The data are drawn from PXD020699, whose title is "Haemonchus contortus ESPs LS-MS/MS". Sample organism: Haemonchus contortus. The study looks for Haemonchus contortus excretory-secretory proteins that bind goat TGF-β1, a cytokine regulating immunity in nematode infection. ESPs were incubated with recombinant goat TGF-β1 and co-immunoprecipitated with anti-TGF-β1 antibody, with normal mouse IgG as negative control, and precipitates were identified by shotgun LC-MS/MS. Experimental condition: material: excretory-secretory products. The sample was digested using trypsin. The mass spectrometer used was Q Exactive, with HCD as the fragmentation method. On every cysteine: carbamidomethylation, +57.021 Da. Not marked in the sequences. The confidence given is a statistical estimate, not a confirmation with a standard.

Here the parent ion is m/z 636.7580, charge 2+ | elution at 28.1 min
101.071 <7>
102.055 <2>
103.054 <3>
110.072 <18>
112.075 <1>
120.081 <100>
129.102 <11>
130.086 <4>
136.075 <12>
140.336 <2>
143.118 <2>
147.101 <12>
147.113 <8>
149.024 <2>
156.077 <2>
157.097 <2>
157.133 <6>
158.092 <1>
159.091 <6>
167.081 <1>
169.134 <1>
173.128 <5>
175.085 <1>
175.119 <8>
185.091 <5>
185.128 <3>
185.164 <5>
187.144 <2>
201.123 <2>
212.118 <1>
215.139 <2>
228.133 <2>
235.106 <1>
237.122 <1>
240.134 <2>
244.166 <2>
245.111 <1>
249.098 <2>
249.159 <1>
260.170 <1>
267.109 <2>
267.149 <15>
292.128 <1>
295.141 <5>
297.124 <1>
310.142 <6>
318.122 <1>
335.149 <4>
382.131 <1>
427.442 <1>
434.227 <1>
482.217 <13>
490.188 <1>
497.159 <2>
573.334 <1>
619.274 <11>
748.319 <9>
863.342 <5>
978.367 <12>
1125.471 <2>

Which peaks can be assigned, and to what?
{"175.119": "y1+ +R", "335.149": "y2+ +C", "482.217": "y3+ +F", "619.274": "y4+ +H", "310.142": "y4++", "748.319": "y5+ +E", "863.342": "y6+ +D", "978.367": "y7+ +D", "295.141": "b2+ +FF", "158.092": "y1-NH3+", "318.122": "y2-NH3+", "267.149": "a2+", "249.098": "int(EH-H2O)", "267.109": "int(EH)", "497.159": "int(DDEH)", "102.055": "imm E", "110.072": "imm H", "120.081": "imm F"}

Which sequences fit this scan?
1) FFDDEHFCR - 99%

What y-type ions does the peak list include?
y1, y2, y3, y4, y5, y6 and y7.